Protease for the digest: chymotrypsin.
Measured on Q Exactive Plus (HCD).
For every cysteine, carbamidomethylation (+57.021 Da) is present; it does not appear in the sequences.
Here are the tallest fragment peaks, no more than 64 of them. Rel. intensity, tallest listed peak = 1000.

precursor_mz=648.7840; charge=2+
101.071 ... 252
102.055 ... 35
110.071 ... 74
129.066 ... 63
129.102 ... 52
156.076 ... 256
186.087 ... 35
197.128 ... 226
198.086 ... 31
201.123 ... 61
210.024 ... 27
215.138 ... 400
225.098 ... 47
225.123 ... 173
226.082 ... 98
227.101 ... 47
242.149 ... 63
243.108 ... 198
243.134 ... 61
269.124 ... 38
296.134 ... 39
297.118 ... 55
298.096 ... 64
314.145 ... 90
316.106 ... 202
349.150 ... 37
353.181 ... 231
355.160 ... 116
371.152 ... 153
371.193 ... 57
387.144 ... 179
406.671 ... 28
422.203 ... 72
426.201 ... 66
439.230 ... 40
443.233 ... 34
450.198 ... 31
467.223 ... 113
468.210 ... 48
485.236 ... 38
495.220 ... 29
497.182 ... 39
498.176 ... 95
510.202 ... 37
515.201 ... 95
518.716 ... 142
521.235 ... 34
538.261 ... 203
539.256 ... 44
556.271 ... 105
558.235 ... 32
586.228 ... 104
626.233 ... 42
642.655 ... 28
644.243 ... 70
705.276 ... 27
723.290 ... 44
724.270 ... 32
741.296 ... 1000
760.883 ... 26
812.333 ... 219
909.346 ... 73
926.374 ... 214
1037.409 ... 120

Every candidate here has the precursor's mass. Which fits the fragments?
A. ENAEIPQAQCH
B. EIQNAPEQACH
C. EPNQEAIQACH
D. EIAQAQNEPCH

B, i.e. EIQNAPEQACH.

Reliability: confident
Matched peaks: {"y6": 741.296, "a2": 215.138, "y1": 156.076, "imm Q": 101.071, "b3-H2O": 353.181, "y7": 812.333, "y8": 926.374, "b5-H2O": 538.261, "y2": 316.106, "internal QN": 243.108, "y3": 387.144, "b2-H2O": 225.123, "y6²⁺": 371.152, "y9-H2O²⁺": 518.716, "y9-NH3": 1037.409, "internal PEQ": 355.160, "b4-H2O": 467.223, "b5": 556.271, "internal PEQAC": 586.228, "y4": 515.201, "y4-NH3": 498.176, "internal QNA": 314.145, "imm H": 110.071, "y8-NH3": 909.346, "y5": 644.243, "y2-H2O": 298.096, "internal IQ": 242.149, "b2": 243.134, "b3": 371.193, "b4-NH3": 468.210, "internal PE": 227.101, "y6-H2O": 723.290, "y5-H2O": 626.233, "b4": 485.236, "a1": 102.055, "internal NA": 186.087, "y6-NH3": 724.270, "y7²⁺": 406.671}